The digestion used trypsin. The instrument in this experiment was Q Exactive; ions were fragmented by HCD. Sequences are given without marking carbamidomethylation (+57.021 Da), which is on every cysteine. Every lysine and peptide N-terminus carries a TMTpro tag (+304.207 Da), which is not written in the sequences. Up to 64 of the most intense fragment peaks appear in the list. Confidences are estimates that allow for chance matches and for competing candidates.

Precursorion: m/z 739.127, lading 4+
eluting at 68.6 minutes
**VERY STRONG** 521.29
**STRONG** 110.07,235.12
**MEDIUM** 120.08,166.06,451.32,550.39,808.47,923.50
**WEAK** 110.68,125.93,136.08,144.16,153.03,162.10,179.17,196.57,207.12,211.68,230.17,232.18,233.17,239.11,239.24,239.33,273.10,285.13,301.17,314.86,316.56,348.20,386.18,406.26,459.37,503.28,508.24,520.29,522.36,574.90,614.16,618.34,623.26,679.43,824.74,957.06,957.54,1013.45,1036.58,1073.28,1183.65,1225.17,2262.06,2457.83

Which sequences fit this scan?
TDPHLCDFLETHFLDEEVK
Certainty: 0.99

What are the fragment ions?
imm H	110.07
imm F	120.08
int. PH-CO	207.12
int. PH	235.12
int. TH	239.11
int. HF	285.13
int. PHL	348.20
int. THF	386.18
b1	406.26
y1	451.32
b2-H2O	503.28
int. PHLC	508.24
b2	521.29
y2	550.39
b3	618.34
int. PHLCD	623.26
y3	679.43
y4	808.47
y5	923.50
y6	1036.58
y7	1183.65